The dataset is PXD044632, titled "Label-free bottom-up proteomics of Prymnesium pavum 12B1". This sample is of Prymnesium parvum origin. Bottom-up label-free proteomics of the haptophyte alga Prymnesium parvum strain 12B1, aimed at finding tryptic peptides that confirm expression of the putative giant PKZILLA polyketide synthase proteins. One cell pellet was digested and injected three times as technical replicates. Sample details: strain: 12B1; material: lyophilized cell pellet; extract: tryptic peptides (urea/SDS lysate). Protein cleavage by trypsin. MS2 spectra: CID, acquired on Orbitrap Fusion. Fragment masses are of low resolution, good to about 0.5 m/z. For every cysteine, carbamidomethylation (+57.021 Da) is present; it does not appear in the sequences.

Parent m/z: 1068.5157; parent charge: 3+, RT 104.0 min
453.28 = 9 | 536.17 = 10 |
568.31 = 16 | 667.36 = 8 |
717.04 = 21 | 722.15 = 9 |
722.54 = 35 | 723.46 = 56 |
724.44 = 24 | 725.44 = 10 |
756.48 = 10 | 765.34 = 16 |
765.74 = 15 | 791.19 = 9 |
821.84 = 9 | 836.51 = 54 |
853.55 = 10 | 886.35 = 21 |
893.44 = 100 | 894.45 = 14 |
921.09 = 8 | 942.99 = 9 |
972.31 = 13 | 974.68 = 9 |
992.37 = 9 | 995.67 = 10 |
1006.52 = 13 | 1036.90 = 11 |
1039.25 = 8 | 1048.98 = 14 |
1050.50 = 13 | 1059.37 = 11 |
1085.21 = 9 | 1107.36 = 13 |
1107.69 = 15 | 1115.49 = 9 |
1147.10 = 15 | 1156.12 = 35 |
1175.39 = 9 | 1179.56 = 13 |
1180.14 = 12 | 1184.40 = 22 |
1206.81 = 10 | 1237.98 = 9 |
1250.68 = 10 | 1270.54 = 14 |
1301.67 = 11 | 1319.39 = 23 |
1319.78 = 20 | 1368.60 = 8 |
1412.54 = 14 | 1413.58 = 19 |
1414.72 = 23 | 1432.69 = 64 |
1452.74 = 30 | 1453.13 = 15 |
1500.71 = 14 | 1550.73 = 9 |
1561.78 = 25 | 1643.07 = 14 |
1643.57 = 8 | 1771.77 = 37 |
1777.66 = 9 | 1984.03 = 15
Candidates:
#1 YASICQEHGLCPIIEPEVTLGPGDYSIGK [probable]
Modifications: only the fixed ones | Formula: C141H219N35O46S2 | Share of listed intensity explained: 54% | Backbone bonds with an ion: 11 of 28 | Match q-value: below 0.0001 | Precursor neutral mass: 3202.525 Da
Peak identities: y14++ (717.04) | b6 (723.46) | b6 M+1 (724.44) | b13++ (765.34) | y8 (836.51) | b15++ (886.35) | y9 (893.44) | y18++ (942.99) | b8-NH3 (972.31) | y10 (1006.52) | b18++ (1048.98) | y11 (1107.69) | b20-H2O++ (1147.10) | b20++ (1156.12) | b21++ (1184.40) | y12 (1206.81) | b11-H2O (1301.67) | b24++ or b11 (1319.39) | y14 (1432.69) | b27++ (1500.71) | y15 (1561.78) | b15 (1771.77)